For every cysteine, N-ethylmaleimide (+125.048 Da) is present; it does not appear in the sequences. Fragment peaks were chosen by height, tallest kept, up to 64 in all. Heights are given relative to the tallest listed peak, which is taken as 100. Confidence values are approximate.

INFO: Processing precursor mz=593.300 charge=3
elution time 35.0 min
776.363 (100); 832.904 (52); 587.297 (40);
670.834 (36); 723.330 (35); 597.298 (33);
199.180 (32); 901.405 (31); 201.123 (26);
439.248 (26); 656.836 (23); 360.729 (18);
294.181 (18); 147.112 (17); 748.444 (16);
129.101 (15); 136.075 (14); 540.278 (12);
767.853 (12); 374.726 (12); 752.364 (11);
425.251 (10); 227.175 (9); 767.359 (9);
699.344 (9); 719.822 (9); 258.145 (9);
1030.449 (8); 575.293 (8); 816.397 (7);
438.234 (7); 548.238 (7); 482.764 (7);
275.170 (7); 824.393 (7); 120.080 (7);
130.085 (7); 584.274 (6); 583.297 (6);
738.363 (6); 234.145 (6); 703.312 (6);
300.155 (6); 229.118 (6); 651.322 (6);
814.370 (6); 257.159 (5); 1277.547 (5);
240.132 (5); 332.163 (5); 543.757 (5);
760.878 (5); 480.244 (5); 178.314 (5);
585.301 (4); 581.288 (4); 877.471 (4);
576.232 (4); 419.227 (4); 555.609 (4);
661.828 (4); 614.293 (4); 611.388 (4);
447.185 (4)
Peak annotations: 147.112 = y1+; 275.170 = y2+; 438.234 = y3+; 585.301 = y4+; 699.344 = y5+; 814.370 = y6+; 901.405 = y7+; 1030.449 = y8+; 719.822 = y11++; 776.363 = y12++; 832.904 = y13++; 555.609 = y13+++; 227.175 = b2+; 611.388 = b5+; 748.444 = b6+; 374.726 = b6++; 439.248 = b7++; 482.764 = b8++; 540.278 = b9++; 597.298 = b10++; 670.834 = b11++; 752.364 = b12++; 816.397 = b13++; 129.101 = y1-H2O+; 130.085 = y1-NH3+; 257.159 = y2-H2O+; 258.145 = y2-NH3+; 767.359 = y12-H2O++; 767.853 = y12-NH3++; 824.393 = y13-NH3++; 661.828 = b11-H2O++; 199.180 = a2+; 587.297 = precursor-H2O+++; 120.080 = immonium F; 136.075 = immonium Y
Interpretation: IIIRDHESDNFYQK, probability 99%
Formula: C79H120N22O25
Monoisotopic mass: 1776.8795 Da
Intensity explained: 70%
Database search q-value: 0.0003
Precursor neutral mass: 1776.878 Da

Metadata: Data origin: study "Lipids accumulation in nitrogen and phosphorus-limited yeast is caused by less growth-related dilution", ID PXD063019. Species in the dataset: Yarrowia lipolytica and Rhodotorula toruloides. The protease here was trypsin. Acquired with HCD fragmentation.